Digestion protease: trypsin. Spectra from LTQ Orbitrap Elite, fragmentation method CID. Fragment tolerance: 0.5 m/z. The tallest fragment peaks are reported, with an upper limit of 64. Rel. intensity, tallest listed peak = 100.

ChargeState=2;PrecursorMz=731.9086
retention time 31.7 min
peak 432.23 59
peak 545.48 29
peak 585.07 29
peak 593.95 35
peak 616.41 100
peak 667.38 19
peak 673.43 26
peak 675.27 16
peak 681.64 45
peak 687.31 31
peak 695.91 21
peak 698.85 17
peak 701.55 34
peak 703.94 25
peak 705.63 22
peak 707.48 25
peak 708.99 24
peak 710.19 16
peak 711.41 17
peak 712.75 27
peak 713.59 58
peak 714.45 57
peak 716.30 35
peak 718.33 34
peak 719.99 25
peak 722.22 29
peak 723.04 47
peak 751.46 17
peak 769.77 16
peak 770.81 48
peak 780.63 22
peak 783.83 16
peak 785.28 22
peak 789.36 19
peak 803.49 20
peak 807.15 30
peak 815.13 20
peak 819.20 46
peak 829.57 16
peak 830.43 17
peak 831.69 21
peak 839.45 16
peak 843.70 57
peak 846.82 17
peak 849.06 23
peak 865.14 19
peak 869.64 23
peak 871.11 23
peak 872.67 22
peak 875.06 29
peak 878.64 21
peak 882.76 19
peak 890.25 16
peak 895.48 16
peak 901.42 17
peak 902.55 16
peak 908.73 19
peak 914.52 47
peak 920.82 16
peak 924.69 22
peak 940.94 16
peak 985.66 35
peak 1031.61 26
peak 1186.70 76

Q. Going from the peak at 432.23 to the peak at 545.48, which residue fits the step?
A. Here the gap is 113.25, a match for leucine or isoleucine (L/I) with its residue mass of 113.08.

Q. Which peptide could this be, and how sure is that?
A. YIGGSAANIAIGLSR (confidence 99%)

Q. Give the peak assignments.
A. 432.23 (y(4)) | 545.48 (y(5)) | 593.95 (y(13)^2) | 616.41 (y(6)) | 723.04 (precursor-H2O^2) | 830.43 (b(9)-NH3) | 843.70 (y(8)) | 901.42 (b(10)-NH3) | 914.52 (y(9)) | 985.66 (y(10)) | 1031.61 (b(11)) | 1186.70 (y(13))

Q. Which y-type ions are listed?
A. y4, y5, y6, y8, y9, y10 and y13.

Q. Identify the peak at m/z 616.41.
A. Peak m/z 616.41 -> y(6): the last 6 residues (AIGLSR), charge 1+.

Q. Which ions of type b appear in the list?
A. b11.